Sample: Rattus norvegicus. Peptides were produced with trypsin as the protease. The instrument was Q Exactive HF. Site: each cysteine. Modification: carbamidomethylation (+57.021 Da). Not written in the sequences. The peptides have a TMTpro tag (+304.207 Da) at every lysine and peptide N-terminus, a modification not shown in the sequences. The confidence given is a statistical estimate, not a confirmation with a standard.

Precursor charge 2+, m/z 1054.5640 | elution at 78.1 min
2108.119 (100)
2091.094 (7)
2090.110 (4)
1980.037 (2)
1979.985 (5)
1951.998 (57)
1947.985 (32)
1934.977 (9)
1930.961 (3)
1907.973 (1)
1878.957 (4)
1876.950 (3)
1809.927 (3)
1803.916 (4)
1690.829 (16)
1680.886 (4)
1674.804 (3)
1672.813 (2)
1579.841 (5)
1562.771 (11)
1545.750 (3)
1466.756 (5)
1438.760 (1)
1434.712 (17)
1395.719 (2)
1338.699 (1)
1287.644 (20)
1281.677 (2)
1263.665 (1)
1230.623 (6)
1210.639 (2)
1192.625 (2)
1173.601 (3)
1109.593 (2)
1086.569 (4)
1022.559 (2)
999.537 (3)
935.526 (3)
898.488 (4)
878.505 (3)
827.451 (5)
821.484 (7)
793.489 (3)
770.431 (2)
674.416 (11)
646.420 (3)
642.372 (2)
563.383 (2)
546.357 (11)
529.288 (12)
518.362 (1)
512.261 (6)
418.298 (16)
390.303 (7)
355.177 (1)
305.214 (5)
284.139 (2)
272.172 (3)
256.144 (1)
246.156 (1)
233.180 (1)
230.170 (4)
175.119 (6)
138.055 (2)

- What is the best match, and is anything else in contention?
  LQQFGGSSTAGGALPWAR - 0.99

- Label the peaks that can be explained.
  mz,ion
2108.119,parent
1287.644,y14
1434.712,y15
418.298,b1
1690.829,y17
529.288,y4
674.416,b3
1562.771,y16
546.357,b2
821.484,b4
390.303,a1
512.261,y4-NH3
175.119,y1
1230.623,y13
305.214,cleaved tag
1579.841,b14
1466.756,b13
827.451,y8
898.488,y9
1086.569,y11
1545.750,y16-NH3
999.537,y10
1173.601,y12
878.505,b5
793.489,a4
646.420,a3
935.526,b6
1672.813,y17-H2O
642.372,y5
284.139,int(PW)
1022.559,b7
1395.719,b12
770.431,y7
1210.639,b9
1281.677,b10
1192.625,b9-H2O
1109.593,b8
355.177,int(PWA)
518.362,a2
1338.699,b11
256.144,int(PW-CO)
1438.760,a13
1263.665,b10-H2O
246.156,y2

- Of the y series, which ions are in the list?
  y1, y2, y4, y5, y7, y8, y9, y10, y11, y12, y13, y14, y15, y16 and y17.

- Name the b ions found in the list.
  b1, b2, b3, b4, b5, b6, b7, b8, b9, b10, b11, b12, b13 and b14.

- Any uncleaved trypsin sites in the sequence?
  Count: 0.